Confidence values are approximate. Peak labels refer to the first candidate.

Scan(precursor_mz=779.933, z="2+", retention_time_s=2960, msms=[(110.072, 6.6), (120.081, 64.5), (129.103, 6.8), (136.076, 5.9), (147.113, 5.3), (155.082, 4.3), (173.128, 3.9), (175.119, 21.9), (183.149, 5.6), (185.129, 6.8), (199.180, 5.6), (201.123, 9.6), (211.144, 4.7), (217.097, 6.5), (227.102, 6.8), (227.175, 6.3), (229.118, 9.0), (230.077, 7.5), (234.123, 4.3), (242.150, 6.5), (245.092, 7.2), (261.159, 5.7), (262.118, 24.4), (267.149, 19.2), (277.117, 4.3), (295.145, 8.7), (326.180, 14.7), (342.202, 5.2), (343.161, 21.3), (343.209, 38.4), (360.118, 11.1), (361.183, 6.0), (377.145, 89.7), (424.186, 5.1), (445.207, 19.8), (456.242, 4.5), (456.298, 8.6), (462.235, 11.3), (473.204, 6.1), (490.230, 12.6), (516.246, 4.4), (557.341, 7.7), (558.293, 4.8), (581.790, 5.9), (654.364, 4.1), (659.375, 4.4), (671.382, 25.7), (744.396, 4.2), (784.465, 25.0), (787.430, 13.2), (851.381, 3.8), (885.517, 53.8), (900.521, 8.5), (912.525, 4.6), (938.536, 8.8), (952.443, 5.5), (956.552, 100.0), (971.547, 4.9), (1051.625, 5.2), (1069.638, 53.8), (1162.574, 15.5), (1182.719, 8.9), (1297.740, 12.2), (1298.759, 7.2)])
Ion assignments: y(1) +R at 175.119 | y(3) +PA at 343.209 | y(4) +L at 456.298 | y(5) +T at 557.341 | y(6) +N at 671.382 | y(7) +L at 784.465 | y(8) +T at 885.517 | y(9) +A at 956.552 | y(10) +L at 1069.638 | y(11) +L at 1182.719 | y(12) +D at 1297.740 | b(2) +FN at 262.118 | b(3) +D at 377.145 | b(4) +L at 490.230 | y(3)-NH3 at 326.180 | y(9)-H2O at 938.536 | y(10)-H2O at 1051.625 | b(2)-NH3 at 245.092 | b(3)-NH3 at 360.118 | b(4)-NH3 at 473.204 | a(2) at 234.123 | a(4) at 462.235 | internal LP-CO at 183.149 | internal LA at 185.129 | internal LL-CO at 199.180 | internal DL-CO at 201.123 | internal LP at 211.144 | internal LL at 227.175 | internal DL at 229.118 | internal ND at 230.077 | internal DLL at 342.202 | internal NDL at 343.161 | internal NDLL at 456.242 | imm F at 120.081
Putative peptide: FNDLLATLNTLPAR - secure
Modifications: none
Share of listed intensity explained: 77%
Measured neutral mass: 1557.851 Da

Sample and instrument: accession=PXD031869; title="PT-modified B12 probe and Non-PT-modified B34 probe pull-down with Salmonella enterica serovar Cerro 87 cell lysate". The sample material stems from Salmonella enterica subsp. enterica serovar Cerro. Experimental condition: strain: Cerro 87; material: cell lysate pull-down; medium: LB; treatment: PT-modified DNA probe B12 pull-down. Peptides were produced with trypsin as the protease. Instrument of acquisition: Q Exactive.